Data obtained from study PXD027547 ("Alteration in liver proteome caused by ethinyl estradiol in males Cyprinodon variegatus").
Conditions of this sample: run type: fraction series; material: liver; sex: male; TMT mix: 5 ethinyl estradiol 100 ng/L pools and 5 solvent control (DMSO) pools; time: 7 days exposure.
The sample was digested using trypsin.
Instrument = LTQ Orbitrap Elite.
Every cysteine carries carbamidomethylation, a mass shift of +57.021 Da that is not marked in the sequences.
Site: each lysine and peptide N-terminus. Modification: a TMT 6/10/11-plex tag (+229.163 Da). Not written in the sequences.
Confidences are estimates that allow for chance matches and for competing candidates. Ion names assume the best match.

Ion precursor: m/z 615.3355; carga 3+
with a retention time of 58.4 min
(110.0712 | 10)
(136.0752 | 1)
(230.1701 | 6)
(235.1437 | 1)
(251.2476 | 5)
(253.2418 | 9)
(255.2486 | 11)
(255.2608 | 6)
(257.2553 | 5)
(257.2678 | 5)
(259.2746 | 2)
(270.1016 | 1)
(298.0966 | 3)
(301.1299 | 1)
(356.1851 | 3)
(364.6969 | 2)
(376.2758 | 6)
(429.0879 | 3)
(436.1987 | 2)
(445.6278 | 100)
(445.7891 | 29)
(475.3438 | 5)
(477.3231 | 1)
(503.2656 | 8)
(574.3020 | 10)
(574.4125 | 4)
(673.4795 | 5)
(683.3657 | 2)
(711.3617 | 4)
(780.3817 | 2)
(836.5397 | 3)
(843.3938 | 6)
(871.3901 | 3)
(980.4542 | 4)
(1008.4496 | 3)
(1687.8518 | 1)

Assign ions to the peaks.
* 110.0712 = imm(H)
* 136.0752 = imm(Y)
* 230.1701 = intact tag
* 356.1851 = b5^2+
* 376.2758 = y1
* 436.1987 = b6^2+
* 475.3438 = y2
* 503.2656 = b3
* 574.3020 = b4
* 574.4125 = y3
* 673.4795 = y4
* 683.3657 = a5
* 711.3617 = b5
* 836.5397 = y5
* 843.3938 = a6
* 871.3901 = b6
* 980.4542 = a7
* 1008.4496 = b7

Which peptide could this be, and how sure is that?
ASDAHCHYVVVK
Match confidence: secure, 99%

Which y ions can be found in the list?
y1, y2, y3, y4 and y5.